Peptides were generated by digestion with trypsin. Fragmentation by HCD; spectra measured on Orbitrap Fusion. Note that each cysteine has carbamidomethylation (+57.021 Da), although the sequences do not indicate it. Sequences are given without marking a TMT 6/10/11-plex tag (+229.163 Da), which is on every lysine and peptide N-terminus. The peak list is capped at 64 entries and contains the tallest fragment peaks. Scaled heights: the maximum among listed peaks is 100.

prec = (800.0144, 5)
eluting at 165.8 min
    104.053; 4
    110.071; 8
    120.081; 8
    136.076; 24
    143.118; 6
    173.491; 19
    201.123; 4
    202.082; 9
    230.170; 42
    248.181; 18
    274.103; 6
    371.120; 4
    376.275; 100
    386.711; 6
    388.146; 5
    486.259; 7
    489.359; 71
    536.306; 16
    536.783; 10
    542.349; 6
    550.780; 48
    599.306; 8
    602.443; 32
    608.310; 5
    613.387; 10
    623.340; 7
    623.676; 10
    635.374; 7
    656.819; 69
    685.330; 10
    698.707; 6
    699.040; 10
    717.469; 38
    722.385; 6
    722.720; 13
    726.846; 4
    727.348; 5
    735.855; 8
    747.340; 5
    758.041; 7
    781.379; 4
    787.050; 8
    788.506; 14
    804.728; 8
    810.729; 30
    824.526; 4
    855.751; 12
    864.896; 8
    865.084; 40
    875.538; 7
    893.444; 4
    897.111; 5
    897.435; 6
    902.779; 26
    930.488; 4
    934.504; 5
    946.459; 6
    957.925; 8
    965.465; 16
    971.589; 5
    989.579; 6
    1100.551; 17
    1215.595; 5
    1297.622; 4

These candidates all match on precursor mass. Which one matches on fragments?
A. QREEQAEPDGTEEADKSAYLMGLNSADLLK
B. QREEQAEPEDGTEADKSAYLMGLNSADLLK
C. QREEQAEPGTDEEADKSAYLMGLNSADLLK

A, sequence QREEQAEPDGTEEADKSAYLMGLNSADLLK.

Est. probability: 0.99
Matched peaks:
376.275	y1
489.359	y2
656.819	b9^2
550.780	b7^2
230.170	whole tag
865.084	b19^3
717.469	y4
602.443	y3
810.729	b18^3
902.779	b20^3
136.076	imm. Y
1100.551	b7
965.465	b22^3
788.506	y5
685.330	b10^2
202.082	internal-NS
599.306	b8^2
735.855	b11^2
787.050	b17^3
864.896	b13^2
957.925	b15^2
758.041	b16^3
486.259	b6^2
875.538	y6
274.103	internal-DGT
946.459	b21^3
386.711	b4^2
989.579	y7
727.348	b11-H2O^2 iso1
1215.595	b18^2
388.146	internal-NSAD
104.053	imm. M
726.846	b11-H2O^2